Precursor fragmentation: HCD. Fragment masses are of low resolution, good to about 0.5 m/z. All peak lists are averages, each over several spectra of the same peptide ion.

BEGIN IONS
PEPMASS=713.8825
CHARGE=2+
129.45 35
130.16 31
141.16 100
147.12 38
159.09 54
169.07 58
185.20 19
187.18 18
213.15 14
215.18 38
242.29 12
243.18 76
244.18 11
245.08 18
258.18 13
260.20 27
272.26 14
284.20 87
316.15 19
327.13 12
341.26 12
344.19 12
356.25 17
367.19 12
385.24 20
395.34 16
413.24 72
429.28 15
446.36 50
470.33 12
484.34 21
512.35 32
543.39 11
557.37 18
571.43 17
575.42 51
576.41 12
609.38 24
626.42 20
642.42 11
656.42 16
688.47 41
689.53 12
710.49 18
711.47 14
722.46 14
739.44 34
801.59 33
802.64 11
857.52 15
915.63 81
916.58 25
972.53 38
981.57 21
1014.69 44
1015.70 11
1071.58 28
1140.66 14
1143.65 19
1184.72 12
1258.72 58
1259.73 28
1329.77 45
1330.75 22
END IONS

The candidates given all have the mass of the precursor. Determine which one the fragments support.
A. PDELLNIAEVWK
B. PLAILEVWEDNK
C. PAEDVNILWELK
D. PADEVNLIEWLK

Choice D (PADEVNLIEWLK). Counting the matched b and y ions gives 5 for A, 3 for B, 14 for C and 18 for D.

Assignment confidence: high
Annotation: 130.16 is y1-NH3; 141.16 is a2; 147.12 is y1; 159.09 is imm(W); 169.07 is b2; 242.29 is y2-H2O; 260.20 is y2; 284.20 is b3; 385.24 is a4; 395.34 is b4-H2O; 413.24 is b4; 429.28 is y3-NH3; 446.36 is y3; 484.34 is a5; 512.35 is b5; 557.37 is y4-H2O; 575.42 is y4; 576.41 is y4 isotope; 609.38 is b6-NH3; 626.42 is b6; 688.47 is y5; 689.53 is y5 isotope; 722.46 is b7-NH3; 739.44 is b7; 801.59 is y6; 802.64 is y6 isotope; 915.63 is y7; 916.58 is y7 isotope; 981.57 is b9; 1014.69 is y8; 1015.70 is y8 isotope; 1143.65 is y9; 1258.72 is y10; 1259.73 is y10 isotope; 1329.77 is y11; 1330.75 is y11 isotope